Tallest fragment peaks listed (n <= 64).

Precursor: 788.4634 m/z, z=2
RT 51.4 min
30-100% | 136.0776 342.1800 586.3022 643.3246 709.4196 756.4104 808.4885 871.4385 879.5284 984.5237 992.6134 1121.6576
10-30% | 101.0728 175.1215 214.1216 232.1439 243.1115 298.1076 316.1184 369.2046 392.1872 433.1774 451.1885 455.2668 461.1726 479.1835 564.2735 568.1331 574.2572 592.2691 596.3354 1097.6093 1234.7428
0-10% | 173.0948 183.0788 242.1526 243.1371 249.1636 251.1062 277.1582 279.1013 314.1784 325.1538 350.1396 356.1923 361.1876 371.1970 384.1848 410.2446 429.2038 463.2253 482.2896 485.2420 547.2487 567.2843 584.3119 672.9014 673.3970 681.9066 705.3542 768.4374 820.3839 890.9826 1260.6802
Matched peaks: 879.5284: y8, 1121.6576: y10, 992.6134: y9, 342.1800: b3, 808.4885: y7, 709.4196: y6, 1234.7428: y11, 596.3354: y5, 214.1216: b2, 101.0728: imm(Q), 232.1439: y2, 369.2046: y3, 175.1215: y1, 455.2668: b4, 584.3119: b5, 485.2420: int NQLE, 768.4374: b7, 673.3970: y12-NH3(2+), 672.9014: y12-H2O(2+), 482.2896: y4, 325.1538: b3-NH3, 567.2843: b5-NH3, 681.9066: y12(2+), 371.1970: int QLE
Best match: VNQLELAVINLHGR (99%)
Modifications: none
Chemical formula: C69H118N22O20
Theoretical neutral mass: 1574.8893 Da
Precursor error: +14.6 ppm

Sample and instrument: Recorded for this sample: material: bacterial cells; medium: meat simulation medium; time: exponential growth phase. Peptides were generated by digestion with trypsin. Fragmentation by HCD; spectra measured on Q Exactive HF-X.